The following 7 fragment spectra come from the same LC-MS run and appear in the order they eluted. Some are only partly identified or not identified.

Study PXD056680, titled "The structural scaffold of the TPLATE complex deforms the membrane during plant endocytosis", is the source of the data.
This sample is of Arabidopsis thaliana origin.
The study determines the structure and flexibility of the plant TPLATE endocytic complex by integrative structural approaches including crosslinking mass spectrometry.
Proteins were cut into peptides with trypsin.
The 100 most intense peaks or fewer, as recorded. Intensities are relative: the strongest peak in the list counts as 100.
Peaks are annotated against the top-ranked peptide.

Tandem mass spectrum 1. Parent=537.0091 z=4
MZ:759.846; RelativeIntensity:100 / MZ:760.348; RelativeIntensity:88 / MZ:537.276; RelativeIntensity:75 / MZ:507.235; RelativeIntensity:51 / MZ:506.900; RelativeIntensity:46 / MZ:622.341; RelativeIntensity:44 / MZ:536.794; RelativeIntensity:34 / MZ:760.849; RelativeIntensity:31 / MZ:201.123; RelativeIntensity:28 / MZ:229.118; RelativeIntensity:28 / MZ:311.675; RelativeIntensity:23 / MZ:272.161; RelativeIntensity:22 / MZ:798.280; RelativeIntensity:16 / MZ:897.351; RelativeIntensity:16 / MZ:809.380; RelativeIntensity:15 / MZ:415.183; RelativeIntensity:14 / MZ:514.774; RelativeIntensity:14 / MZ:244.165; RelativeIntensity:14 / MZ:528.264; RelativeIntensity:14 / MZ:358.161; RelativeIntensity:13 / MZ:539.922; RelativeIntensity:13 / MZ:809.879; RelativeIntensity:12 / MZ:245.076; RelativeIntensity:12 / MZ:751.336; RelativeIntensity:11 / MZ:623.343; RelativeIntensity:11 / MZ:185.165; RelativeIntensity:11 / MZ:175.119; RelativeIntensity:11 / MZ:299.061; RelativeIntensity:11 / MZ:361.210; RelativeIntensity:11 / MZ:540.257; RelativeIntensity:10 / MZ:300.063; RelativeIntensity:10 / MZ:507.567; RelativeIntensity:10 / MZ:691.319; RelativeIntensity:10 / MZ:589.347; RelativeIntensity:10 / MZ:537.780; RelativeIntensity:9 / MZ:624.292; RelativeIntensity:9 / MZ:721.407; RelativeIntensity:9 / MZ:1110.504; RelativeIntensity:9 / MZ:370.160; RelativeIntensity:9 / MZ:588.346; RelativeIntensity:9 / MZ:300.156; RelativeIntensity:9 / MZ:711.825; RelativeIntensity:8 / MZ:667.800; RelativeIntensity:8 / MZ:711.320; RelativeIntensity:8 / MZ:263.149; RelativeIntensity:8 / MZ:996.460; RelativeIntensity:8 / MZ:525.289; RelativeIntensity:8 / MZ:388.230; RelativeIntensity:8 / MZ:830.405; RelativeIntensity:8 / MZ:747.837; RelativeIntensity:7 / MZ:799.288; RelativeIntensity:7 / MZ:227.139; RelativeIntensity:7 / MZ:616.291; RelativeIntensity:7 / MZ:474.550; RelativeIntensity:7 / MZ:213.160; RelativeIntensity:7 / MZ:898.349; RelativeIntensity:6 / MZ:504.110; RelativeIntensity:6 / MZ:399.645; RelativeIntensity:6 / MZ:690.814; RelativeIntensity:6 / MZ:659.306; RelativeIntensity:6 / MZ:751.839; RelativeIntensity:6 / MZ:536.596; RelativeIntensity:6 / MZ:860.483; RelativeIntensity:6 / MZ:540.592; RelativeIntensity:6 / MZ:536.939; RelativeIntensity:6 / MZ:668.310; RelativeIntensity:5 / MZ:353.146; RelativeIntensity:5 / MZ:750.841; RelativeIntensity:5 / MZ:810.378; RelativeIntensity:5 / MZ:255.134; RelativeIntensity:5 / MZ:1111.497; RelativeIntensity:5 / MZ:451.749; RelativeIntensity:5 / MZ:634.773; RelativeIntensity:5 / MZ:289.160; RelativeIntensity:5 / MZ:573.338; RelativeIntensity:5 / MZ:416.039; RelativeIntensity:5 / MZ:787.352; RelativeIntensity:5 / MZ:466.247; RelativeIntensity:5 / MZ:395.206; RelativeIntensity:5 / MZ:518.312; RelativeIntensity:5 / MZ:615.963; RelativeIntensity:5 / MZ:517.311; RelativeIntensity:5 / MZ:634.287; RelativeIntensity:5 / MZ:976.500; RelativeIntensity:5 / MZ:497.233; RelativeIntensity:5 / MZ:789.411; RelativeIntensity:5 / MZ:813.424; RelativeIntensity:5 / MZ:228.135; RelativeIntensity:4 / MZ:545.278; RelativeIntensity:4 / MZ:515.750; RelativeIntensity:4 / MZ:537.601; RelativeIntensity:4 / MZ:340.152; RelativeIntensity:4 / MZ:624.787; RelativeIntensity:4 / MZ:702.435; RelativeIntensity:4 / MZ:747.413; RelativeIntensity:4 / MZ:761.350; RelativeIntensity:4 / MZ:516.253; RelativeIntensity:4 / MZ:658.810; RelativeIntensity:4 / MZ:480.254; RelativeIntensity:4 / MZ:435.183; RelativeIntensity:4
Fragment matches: y1 at 175.119 | y2 at 289.160 | y3 at 388.230 | y4 at 525.289 | y4++ at 263.149 | y5 at 622.341 | y5++ at 311.675 | y6 at 721.407 | y6++ at 361.210 | y8 at 996.460 | y9 at 1110.504 | y10++ at 624.292 | y11++ at 667.800 | y12++ at 711.320 | y12+++ at 474.550 | y13++ at 759.846 | y13+++ at 506.900 | y14++ at 809.380 | y14+++ at 539.922 | y16+++ at 615.963 | b2 at 300.156 | b3 at 415.183 | b4 at 528.264 | y13-H2O++ at 750.841 | y13-NH3++ at 751.336 | a2 at 272.161 | int(IV-CO) at 185.165 | int(DI-CO) at 201.123 | int(IV) at 213.160 | int(DI) at 229.118 | int(ED) at 245.076 | int(EDI-H2O) at 340.152 | int(EDI) at 358.161 | y13+++ 13C at 507.235 | y13+++ 13C2 at 507.567 | y14+++ 13C at 540.257 | y14+++ 13C2 at 540.592 | y5 13C at 623.343 | y10++ 13C at 624.787 | y12++ 13C at 711.825 | y13-NH3++ 13C at 751.839 | y13++ 13C at 760.348 | y13++ 13C2 at 760.849 | y13++ 13C3 at 761.350 | y14++ 13C at 809.879 | y14++ 13C2 at 810.378
Matches:
#1 [+57.0215]-LEDIVPSSHNC[+57.0215]DVPHVNR, 0.60
#2 LE[+57.0215]DIVPSSHNC[+57.0215]DVPHVNR, 0.10
#3 something else, 0.30
Localization is not certain.

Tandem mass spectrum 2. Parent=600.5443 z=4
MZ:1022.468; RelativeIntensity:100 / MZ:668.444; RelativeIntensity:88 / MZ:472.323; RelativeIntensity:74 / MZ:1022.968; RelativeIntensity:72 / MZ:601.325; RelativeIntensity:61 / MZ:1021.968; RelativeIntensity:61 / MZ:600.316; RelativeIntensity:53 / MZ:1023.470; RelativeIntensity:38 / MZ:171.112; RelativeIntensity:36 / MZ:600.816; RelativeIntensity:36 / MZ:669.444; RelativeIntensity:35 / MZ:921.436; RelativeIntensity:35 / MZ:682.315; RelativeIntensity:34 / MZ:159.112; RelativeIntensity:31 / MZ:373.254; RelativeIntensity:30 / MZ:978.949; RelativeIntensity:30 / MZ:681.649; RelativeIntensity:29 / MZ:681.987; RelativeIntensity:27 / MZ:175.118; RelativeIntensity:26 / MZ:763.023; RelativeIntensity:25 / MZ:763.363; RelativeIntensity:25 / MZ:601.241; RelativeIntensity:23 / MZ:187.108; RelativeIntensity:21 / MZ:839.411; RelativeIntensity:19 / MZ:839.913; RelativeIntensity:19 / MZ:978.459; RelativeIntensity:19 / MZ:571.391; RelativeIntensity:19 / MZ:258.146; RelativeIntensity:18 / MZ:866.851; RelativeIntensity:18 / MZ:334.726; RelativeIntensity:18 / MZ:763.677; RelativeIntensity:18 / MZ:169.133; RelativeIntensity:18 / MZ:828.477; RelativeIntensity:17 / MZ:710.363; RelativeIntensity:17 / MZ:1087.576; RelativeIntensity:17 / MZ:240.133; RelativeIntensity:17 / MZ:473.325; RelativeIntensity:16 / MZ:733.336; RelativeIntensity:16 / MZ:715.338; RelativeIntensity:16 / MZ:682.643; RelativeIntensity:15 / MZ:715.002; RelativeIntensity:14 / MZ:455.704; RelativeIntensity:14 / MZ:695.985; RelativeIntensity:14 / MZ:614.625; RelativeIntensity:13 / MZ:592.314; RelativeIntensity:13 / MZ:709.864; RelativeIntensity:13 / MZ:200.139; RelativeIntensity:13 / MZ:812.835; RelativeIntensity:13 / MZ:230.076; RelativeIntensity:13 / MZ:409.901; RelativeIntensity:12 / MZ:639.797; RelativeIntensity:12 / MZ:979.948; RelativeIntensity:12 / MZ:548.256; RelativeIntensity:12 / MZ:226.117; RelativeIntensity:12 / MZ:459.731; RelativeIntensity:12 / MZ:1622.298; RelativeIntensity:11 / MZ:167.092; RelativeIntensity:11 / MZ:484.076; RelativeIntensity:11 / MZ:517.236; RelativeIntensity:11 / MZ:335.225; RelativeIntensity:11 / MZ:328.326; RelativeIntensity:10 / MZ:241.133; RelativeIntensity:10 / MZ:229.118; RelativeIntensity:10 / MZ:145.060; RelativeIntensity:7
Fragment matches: y1 at 175.118 | y3 at 373.254 | y4 at 472.323 | y5 at 571.391 | y6 at 668.444 | y6++ at 334.726 | y7 at 828.477 | y9 at 1087.576 | y11++ at 709.864 | y13++ at 839.411 | y15++ at 978.459 | y16++ at 1021.968 | y16+++ at 681.649 | b2 at 171.112 | b3 at 258.146 | b3-H2O at 240.133 | int(GS) at 145.060 | int(SV-CO) at 159.112 | int(SV) at 187.108 | y6++ 13C at 335.225 | y4 13C at 473.325 | y6 13C at 669.444 | y16+++ 13C at 681.987 | y11++ 13C at 710.363 | y13++ 13C at 839.913 | y16++ 13C at 1022.468 | y16++ 13C2 at 1022.968 | y16++ 13C3 at 1023.470
Matches:
#1 LGSVSDYC[+57.0215]VH[+57.0215]HC[+57.0215]VC[+57.0215]PVVVVR, 0.35
#2 LGSVSDYC[+57.0215]VHH[+57.0215]C[+57.0215]VC[+57.0215]PVVVVR, 0.35
#3 something else, 0.30
Localization is not certain.

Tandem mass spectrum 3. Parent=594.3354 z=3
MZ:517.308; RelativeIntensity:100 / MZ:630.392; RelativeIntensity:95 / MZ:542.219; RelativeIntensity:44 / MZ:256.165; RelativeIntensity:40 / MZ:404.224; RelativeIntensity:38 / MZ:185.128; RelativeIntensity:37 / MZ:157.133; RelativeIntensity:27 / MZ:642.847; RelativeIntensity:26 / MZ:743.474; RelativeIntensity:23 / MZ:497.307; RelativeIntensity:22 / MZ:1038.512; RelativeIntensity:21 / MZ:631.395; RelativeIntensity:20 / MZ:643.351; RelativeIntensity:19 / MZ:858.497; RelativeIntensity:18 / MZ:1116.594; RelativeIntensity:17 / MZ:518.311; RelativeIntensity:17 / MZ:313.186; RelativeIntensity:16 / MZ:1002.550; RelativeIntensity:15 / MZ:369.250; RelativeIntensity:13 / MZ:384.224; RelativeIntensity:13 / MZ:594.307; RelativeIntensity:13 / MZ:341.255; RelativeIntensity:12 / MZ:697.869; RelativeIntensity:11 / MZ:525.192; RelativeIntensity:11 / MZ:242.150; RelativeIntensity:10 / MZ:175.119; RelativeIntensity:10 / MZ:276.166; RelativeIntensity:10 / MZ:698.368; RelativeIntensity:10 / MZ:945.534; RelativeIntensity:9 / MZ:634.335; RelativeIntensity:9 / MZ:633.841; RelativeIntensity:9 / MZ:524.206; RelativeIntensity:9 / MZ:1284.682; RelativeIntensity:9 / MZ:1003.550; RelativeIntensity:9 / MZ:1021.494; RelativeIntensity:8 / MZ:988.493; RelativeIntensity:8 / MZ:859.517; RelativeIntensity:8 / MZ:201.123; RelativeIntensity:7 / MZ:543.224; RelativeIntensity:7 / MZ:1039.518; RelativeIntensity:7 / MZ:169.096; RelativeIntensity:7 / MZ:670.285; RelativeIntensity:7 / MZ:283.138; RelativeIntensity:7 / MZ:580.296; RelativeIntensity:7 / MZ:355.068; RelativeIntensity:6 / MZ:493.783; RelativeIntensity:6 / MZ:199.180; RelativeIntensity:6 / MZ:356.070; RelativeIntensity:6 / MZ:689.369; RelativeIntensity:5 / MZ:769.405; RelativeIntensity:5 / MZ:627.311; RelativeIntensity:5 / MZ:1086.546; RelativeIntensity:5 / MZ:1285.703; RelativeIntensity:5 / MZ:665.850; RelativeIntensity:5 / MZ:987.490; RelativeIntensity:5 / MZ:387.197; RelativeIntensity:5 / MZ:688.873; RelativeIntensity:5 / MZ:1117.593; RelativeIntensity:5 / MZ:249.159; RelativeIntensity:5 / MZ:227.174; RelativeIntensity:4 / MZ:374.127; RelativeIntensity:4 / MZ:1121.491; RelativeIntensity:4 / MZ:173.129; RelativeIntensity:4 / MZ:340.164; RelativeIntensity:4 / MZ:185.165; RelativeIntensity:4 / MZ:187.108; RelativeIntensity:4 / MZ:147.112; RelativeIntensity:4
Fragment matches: y1 at 175.119 | y2 at 276.166 | y3 at 404.224 | y4 at 517.308 | y5 at 630.392 | y6 at 743.474 | y7 at 858.497 | y8 at 945.534 | y9 at 1002.550 | y10 at 1116.594 | y12 at 1284.682 | y12++ at 642.847 | b2 at 185.128 | b3 at 256.165 | b4 at 369.250 | b5 at 497.307 | b11 at 1038.512 | y3-NH3 at 387.197 | y12-H2O++ at 633.841 | y12-NH3++ at 634.335 | y13-H2O++ at 697.869 | b11-NH3 at 1021.494 | a2 at 157.133 | a4 at 341.255 | int(PA) at 169.096 | int(IL-CO) at 199.180 | int(IL) at 227.174 | int(LQ) at 242.150 | int(PAN) at 283.138 | int(ALQ) at 313.186 | int(NGSD) at 374.127 | int(PANGSD) at 542.219 | y4 13C at 518.311 | int(PANGSD) 13C at 543.224 | y5 13C at 631.395 | y12++ 13C at 643.351 | y13-H2O++ 13C at 698.368 | y9 13C at 1003.550 | b11 13C at 1039.518 | y10 13C at 1117.593
Matches:
#1 ALALQPANGSDILLQTR, 0.99

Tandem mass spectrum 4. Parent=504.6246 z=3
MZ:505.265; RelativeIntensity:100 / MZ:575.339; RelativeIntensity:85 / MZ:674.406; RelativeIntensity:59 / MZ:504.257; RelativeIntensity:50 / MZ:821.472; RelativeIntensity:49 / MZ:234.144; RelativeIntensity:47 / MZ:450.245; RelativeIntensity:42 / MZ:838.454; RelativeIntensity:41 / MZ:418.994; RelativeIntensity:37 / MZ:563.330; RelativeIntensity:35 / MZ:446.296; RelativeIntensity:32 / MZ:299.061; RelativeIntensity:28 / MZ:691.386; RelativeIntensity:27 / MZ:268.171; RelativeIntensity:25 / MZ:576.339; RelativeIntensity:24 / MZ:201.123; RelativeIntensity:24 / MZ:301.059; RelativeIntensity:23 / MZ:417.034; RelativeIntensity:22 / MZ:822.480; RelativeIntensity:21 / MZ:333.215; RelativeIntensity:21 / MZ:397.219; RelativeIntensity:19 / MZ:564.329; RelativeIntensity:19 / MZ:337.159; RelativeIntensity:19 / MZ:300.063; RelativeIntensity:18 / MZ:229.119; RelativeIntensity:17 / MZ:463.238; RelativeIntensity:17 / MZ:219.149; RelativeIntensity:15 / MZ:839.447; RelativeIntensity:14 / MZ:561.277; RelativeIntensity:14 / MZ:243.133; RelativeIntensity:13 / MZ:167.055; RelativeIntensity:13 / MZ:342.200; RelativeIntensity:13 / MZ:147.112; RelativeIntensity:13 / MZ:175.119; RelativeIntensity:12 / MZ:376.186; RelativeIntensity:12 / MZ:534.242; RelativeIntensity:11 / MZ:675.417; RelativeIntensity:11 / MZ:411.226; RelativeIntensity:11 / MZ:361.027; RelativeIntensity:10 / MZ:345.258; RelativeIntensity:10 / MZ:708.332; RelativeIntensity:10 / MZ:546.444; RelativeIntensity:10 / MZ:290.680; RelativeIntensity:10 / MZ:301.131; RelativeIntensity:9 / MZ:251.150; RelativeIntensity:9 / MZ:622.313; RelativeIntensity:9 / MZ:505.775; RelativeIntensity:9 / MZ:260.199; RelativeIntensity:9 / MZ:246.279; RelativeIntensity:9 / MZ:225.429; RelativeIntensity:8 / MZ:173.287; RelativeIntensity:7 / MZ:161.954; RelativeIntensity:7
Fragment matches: y1 at 147.112 | y2 at 234.144 | y3 at 333.215 | y4 at 446.296 | y5 at 575.339 | y6 at 674.406 | y7 at 821.472 | b3 at 337.159 | b4 at 450.245 | b5 at 563.330 | b6 at 691.386 | b7 at 838.454 | int(VE-CO) at 201.123 | int(VE) at 229.119 | int(EL) at 243.133 | int(HL) at 251.150 | int(VEL) at 342.200 | int(FVE) at 376.186 | b5 13C at 564.329 | y5 13C at 576.339 | y7 13C at 822.480
Matches:
#1 AQHLLQFVELVSK, 0.99

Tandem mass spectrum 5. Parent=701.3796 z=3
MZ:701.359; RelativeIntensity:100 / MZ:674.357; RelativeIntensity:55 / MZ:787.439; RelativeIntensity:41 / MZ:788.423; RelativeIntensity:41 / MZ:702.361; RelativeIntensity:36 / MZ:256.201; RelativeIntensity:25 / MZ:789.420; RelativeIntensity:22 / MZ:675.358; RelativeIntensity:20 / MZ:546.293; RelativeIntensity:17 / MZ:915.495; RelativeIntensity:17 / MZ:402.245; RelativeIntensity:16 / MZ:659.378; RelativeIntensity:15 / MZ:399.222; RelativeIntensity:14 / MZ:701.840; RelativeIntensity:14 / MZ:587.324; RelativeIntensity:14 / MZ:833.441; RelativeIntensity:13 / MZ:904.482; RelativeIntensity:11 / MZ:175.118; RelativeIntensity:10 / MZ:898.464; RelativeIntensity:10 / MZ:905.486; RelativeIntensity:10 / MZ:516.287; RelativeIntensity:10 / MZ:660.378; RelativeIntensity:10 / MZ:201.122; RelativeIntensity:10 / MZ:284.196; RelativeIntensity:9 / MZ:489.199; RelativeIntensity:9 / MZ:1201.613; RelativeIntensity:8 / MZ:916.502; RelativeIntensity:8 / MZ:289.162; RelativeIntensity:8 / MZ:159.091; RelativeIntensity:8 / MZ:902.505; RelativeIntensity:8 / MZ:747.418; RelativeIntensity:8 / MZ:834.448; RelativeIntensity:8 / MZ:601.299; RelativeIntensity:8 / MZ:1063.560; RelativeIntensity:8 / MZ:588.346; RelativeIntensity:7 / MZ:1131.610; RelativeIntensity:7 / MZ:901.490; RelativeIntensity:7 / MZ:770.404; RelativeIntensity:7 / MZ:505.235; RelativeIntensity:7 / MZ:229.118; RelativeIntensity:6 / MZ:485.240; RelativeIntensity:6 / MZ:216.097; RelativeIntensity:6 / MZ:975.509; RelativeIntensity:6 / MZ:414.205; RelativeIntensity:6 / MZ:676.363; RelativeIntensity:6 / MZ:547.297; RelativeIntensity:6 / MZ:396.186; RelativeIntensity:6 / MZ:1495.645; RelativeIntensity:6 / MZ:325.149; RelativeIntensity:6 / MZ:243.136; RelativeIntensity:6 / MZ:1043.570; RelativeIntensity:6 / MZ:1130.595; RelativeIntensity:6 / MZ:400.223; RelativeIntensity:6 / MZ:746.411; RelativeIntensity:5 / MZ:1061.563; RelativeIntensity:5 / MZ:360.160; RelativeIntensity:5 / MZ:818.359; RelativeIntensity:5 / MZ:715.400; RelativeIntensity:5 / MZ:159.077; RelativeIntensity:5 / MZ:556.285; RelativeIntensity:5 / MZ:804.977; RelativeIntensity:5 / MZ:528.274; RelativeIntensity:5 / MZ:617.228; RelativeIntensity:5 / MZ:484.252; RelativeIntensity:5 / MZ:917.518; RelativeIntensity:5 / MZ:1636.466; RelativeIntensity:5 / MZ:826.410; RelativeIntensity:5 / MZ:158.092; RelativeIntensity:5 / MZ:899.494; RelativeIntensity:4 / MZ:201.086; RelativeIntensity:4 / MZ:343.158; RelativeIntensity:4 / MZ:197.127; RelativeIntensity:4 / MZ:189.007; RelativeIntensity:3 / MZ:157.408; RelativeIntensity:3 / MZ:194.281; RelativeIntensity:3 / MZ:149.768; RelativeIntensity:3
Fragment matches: y1 at 175.118 | y2 at 289.162 | y3 at 402.245 | y4 at 516.287 | y5 at 587.324 | y6 at 674.357 | y7 at 787.439 | y8 at 915.495 | y9 at 1043.570 | y10 at 1130.595 | y11 at 1201.613 | b2 at 284.196 | b3 at 399.222 | b4 at 546.293 | b5 at 659.378 | b6 at 788.423 | b7 at 901.490 | y1-NH3 at 158.092 | y8-NH3 at 898.464 | b4-H2O at 528.274 | b6-H2O at 770.404 | a2 at 256.201 | int(AS) at 159.077 | int(LS) at 201.122 | int(SQ) at 216.097 | int(LD) at 229.118 | int(LE) at 243.136 | b3 13C at 400.223 | b4 13C at 547.297 | b5 13C at 660.378 | y6 13C at 675.358 | y6 13C2 at 676.363 | b6 13C at 789.420 | y8 13C at 916.502
Matches:
#1 [+57.0215]-LLDFLEIASQQLSANLNR, 0.70
#2 something else, 0.30

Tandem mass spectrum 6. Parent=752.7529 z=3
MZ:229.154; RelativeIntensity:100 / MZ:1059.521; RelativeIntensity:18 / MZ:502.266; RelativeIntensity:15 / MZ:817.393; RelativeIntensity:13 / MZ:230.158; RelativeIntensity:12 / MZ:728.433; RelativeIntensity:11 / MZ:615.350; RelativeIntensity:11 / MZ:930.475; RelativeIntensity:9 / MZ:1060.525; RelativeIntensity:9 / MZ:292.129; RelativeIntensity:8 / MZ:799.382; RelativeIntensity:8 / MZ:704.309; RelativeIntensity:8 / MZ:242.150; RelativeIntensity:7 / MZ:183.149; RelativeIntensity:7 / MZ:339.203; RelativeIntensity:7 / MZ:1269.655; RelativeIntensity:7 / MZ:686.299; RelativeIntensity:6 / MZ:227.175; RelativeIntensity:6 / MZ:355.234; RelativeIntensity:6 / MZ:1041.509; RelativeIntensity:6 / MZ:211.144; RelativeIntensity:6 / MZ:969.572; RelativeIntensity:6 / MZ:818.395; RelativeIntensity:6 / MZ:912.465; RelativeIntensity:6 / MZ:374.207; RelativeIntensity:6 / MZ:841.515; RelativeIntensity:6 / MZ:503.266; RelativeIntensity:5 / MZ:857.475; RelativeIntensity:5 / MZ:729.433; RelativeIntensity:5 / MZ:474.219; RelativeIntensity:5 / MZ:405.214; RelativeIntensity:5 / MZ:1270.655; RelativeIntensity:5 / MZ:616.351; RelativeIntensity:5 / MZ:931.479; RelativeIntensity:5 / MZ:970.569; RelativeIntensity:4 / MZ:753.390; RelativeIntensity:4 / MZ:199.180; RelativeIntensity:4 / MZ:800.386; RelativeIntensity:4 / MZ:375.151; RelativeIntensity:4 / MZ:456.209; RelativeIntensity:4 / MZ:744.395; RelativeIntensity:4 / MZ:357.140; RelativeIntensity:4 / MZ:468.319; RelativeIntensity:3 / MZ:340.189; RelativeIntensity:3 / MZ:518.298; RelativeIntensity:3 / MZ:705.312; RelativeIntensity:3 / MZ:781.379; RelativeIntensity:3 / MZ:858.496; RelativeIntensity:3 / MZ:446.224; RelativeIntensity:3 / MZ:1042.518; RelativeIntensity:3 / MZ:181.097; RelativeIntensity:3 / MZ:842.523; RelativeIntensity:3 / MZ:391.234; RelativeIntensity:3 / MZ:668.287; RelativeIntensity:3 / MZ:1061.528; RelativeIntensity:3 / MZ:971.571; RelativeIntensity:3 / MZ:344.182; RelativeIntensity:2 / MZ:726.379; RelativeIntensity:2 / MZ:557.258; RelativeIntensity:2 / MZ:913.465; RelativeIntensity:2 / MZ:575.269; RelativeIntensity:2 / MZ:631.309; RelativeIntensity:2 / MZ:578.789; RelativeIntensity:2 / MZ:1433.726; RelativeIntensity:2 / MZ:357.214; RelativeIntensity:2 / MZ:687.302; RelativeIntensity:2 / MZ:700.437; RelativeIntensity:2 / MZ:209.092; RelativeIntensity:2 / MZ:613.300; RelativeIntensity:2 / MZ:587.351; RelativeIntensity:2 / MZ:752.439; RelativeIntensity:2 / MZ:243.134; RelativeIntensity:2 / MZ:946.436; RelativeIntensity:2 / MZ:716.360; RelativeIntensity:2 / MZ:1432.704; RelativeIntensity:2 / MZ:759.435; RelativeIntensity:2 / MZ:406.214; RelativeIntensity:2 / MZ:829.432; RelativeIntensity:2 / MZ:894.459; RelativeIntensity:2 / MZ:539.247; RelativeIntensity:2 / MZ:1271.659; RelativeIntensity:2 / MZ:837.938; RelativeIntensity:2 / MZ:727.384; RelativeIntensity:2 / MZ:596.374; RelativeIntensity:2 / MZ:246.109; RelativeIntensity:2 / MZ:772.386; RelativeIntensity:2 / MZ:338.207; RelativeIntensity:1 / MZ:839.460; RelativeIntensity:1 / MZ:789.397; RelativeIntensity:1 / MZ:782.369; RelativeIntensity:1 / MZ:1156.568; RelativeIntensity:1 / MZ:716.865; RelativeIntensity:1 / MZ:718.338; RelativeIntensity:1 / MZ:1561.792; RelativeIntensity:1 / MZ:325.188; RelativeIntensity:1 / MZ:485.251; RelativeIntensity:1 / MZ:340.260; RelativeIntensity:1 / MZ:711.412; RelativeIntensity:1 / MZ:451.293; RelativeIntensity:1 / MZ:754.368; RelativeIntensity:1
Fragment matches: y2 at 229.154 | y3 at 357.214 | b3 at 246.109 | b4 at 375.151 | b5 at 474.219 | b6 at 575.269 | b7 at 704.309 | b8 at 817.393 | b9 at 930.475 | b10 at 1059.521 | b11 at 1156.568 | b12 at 1269.655 | y2-H2O at 211.144 | y3-H2O at 339.203 | y3-NH3 at 340.189 | b4-H2O at 357.140 | b5-H2O at 456.209 | b6-H2O at 557.258 | b7-H2O at 686.299 | b8-H2O at 799.382 | b9-H2O at 912.465 | b10-H2O at 1041.509 | a5 at 446.224 | a8 at 789.397 | int(LL-CO) at 199.180 | int(LL) at 227.175 | int(QL) at 242.150 | int(EL) at 243.134 | int(YQ) at 292.129 | int(LLL) at 340.260 | int(TEL) at 344.182 | int(QLL) at 355.234 | int(PLY) at 374.207 | int(LYQ) at 405.214 | int(QLLL) at 468.319 | int(PLYQ) at 502.266 | int(LYQL) at 518.298 | int(PLYQL) at 615.350 | int(PLYQLL) at 728.433 | y2 13C at 230.158 | int(LYQ) 13C at 406.214 | int(PLYQ) 13C at 503.266 | int(PLYQL) 13C at 616.351 | b7-H2O 13C at 687.302 | b7 13C at 705.312 | int(PLYQLL) 13C at 729.433 | b8-H2O 13C at 800.386 | b8 13C at 818.395 | b9-H2O 13C at 913.465 | b9 13C at 931.479 | b10-H2O 13C at 1042.518 | b10 13C at 1060.525 | b10 13C2 at 1061.528 | b12 13C at 1270.655 | b12 13C2 at 1271.659
Matches:
#1 TGSEVTELLEPLYQLLLQPL, 0.99

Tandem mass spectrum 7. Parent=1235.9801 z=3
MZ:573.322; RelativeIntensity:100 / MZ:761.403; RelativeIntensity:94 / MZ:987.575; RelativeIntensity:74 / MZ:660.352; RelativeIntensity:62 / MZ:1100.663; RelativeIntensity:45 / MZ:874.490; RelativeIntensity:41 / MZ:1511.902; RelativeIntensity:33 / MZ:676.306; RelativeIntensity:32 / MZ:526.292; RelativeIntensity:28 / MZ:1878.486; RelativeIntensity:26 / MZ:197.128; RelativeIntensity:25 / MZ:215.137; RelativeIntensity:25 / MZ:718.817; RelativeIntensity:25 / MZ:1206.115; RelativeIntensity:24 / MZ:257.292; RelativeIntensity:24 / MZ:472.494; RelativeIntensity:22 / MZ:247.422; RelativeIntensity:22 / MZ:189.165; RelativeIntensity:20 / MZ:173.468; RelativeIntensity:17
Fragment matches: y5 at 573.322 | y6 at 660.352 | y7 at 761.403 | y8 at 874.490 | y9 at 987.575 | y10 at 1100.663 | y14 at 1511.902 | b5-H2O at 526.292 | a2 at 215.137
Matches:
#1 ELSTILEGEDNLDFASTMVQALNLILLTSPELSK isolated at M+1, 0.60
#2 something else, 0.40